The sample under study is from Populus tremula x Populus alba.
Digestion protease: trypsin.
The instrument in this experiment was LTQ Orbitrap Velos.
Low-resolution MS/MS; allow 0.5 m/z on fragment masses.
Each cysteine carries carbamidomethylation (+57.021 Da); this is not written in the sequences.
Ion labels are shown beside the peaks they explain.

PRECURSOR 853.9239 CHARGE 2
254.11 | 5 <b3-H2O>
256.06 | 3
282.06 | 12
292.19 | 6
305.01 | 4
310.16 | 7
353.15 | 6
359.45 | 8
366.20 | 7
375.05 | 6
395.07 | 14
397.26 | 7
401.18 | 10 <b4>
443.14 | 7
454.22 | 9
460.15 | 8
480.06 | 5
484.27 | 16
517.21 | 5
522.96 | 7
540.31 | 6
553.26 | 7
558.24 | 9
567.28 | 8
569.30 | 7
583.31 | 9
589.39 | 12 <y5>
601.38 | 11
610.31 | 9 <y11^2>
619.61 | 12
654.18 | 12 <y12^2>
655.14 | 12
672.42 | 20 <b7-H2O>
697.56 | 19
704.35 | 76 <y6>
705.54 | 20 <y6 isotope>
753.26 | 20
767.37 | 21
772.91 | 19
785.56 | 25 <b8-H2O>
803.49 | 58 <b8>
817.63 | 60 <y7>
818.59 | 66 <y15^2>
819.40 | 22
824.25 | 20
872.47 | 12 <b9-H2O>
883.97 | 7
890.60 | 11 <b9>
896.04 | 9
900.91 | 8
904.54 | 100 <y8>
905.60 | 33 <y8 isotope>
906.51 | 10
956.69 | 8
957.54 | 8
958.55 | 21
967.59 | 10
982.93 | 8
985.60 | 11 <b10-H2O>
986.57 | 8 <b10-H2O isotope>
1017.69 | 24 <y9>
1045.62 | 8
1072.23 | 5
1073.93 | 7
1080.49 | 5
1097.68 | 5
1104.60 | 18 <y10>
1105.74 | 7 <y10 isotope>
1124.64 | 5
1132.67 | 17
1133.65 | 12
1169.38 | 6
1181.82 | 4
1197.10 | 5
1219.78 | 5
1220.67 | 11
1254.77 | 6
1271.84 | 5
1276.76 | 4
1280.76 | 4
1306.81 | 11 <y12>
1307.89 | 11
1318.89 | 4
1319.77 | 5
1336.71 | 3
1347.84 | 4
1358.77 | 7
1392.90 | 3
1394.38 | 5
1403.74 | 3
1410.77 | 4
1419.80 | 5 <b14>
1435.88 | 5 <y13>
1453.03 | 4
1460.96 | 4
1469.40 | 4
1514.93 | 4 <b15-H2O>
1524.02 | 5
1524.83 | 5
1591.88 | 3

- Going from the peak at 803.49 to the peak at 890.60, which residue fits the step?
  The match is serine (S): gap 87.11, residue mass 87.03.

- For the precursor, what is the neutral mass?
  By the relation M = (m/z − 1.00728) × 2, M is 1705.833 Da.

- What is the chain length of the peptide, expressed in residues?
  A total of 16 residues.

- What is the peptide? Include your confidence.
  ALSESDSLSIDEATLR [firm]

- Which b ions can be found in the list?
  b4, b8, b9 and b14.

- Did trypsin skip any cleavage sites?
  None present.

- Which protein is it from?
  Hexosyltransferase (A9P857, Populus trichocarpa), residues 128 to 143 (shared; other genes: 2).

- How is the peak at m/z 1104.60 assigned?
  The peak at m/z 1104.60 is assigned to y10, which represents the last 10 residues (SLSIDEATLR), charge 1+.